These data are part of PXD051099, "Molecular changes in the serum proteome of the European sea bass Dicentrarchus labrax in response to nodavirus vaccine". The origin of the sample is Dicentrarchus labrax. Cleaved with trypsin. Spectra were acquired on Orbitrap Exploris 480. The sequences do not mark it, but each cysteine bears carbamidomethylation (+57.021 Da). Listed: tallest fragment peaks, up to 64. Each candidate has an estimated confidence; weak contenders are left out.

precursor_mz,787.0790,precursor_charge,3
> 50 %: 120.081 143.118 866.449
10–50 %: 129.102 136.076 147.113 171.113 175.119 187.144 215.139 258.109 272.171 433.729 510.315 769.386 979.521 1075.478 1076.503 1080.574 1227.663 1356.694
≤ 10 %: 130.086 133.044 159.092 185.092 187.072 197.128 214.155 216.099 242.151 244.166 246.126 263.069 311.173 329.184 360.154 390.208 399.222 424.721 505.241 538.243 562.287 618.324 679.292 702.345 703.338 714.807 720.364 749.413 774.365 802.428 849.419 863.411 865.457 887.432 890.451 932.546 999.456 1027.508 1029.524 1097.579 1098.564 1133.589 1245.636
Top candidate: AVLDYINTIEFTLPGSN[Deamidated]HVVR [95%]
Source protein: Vitellogenin domain-containing protein (pum2, A0A8C4GTF6)
Protein positions: 3073-3093
Taxon: Dicentrarchus labrax
Observed mass: 2358.215 Da
Order taken from the database: A1-V2, L3-D4, I6-T8, G15-N17, H18-V20
Fragment ions: y(8) 866.45; immonium F 120.08; a(2) 143.12; immonium Y 136.08; b(2) 171.11; y(4) 510.32; y(8)²⁺ 433.73; y(1) 175.12; internal TI-CO 187.14; internal TI 215.14; y(12) 1356.69; y(10) 1080.57; y(9) 979.52; y(7) 769.39; y(11) 1227.66; internal INT 329.18; internal NT 216.10; internal TI-H2O 197.13; b(8) 890.45; y(8)-H2O²⁺ 424.72; y(18)-H2O²⁺ 1029.52; b(4) 399.22; b(5) 562.29; internal INT-H2O 311.17; y(8)-NH3 849.42